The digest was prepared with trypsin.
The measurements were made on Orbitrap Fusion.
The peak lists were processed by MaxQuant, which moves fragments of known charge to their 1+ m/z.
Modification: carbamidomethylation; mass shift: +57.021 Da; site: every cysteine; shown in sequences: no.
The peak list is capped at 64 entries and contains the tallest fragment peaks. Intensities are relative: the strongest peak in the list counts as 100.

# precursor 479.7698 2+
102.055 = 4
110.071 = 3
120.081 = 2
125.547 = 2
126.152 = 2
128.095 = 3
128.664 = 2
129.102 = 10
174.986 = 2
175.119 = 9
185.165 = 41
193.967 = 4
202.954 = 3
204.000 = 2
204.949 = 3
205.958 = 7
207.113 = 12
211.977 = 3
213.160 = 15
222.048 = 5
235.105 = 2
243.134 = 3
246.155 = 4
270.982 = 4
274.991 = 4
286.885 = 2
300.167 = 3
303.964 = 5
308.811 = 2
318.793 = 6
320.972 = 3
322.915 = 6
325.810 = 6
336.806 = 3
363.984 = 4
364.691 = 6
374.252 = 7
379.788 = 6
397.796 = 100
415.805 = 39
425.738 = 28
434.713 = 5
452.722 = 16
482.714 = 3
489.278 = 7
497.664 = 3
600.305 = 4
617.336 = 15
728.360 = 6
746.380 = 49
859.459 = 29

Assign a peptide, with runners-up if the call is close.
VLEQDKAR
Confidence: 99%

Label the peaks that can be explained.
746.380 -> y6 | 185.165 -> a2 | 859.459 -> y7 | 617.336 -> y5 | 213.160 -> b2 | 175.119 -> y1 | 489.278 -> y4 | 374.252 -> y3 | 728.360 -> y6-H2O | 364.691 -> y6-H2O++ | 600.305 -> y5-NH3 | 246.155 -> y2 | 102.055 -> immonium E | 300.167 -> y5-H2O++

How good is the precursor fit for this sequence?
The mass error is +0.7 ppm, as the calculated m/z is 479.7694.

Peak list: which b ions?
b2.

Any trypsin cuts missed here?
1 in total, after K6.